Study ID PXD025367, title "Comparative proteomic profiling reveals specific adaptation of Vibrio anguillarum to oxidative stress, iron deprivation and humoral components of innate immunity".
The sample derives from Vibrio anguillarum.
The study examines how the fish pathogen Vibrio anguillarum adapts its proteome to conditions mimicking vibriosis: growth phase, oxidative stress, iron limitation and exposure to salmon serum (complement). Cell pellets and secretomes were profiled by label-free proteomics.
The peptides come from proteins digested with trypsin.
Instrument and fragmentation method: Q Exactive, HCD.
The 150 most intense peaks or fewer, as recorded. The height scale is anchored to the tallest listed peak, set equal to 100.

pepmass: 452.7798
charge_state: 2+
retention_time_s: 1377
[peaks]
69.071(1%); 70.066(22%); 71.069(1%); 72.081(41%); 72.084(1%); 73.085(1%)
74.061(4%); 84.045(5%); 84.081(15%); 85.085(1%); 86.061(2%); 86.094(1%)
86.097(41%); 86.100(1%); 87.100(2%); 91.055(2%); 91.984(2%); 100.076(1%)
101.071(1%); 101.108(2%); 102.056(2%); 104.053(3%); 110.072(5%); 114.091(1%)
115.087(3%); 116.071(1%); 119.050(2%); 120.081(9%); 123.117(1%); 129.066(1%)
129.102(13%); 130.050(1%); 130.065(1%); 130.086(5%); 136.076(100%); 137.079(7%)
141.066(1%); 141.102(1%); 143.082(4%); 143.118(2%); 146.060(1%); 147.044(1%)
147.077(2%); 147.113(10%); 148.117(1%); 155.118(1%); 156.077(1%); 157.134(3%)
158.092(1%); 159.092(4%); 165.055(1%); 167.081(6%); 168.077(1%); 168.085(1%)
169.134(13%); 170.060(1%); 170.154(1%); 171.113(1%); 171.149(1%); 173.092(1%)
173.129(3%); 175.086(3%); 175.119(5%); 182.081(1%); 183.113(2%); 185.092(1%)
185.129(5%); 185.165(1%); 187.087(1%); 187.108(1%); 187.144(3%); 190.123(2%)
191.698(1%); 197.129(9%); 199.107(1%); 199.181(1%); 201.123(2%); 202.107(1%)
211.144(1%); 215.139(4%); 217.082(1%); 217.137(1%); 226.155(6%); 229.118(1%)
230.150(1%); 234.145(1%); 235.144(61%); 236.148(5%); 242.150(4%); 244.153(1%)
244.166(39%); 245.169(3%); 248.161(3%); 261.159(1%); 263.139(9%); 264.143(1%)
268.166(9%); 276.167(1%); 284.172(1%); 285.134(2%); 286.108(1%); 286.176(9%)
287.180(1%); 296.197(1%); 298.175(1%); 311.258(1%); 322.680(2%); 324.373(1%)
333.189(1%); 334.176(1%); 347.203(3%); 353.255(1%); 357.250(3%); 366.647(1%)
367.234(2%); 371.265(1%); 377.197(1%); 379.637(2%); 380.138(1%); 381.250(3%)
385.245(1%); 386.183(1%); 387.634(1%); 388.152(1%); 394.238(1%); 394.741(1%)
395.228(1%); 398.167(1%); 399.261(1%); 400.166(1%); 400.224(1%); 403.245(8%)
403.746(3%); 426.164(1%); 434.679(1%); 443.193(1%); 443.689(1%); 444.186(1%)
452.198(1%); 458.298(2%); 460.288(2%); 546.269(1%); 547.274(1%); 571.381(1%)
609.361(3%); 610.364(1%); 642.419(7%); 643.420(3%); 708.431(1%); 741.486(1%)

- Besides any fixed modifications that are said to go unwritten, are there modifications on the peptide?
  None to report.

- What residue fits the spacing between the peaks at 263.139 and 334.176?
  A difference of 71.037 is observed; it matches alanine (A), residue mass 71.037.

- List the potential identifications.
  YVALTLPK, 0.95

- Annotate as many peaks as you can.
  147.113 = y1 +K | 244.166 = y2 +P | 357.250 = y3 +L | 458.298 = y4 +T | 571.381 = y5 +L | 642.419 = y6 +A | 741.486 = y7 +V | 263.139 = b2 +YV | 334.176 = b3 +A | 129.102 = y1-H2O | 130.086 = y1-NH3 | 226.155 = y2-H2O | 235.144 = a2 | 143.118 = internal-VA-CO | 157.134 = internal-AL-CO | 171.113 = internal-VA | 185.129 = internal-AL | 187.144 = internal-LT-CO | 197.129 = internal-LT-H2O | 211.144 = internal-LP | 215.139 = internal-LT | 268.166 = internal-ALT-H2O | 286.176 = internal-ALT | 385.245 = internal-VALT | 399.261 = internal-ALTL | 70.066 = Imm-P | 72.081 = Imm-V | 74.061 = Imm-T | 84.081 = Imm-K-NH3 | 86.097 = Imm-L/I | 101.108 = Imm-K | 136.076 = Imm-Y | 71.069 = Imm-P isotope | 73.085 = Imm-V isotope | 85.085 = Imm-K-NH3 isotope | 87.100 = Imm-L/I isotope | 137.079 = Imm-Y isotope | 148.117 = y1 isotope | 236.148 = a2 isotope | 245.169 = y2 isotope | 264.143 = b2 isotope | 287.180 = internal-ALT isotope | 643.420 = y6 isotope

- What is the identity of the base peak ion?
  It is Imm-Y at m/z 136.076: the immonium ion of tyrosine.

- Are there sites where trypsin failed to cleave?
  None were missed.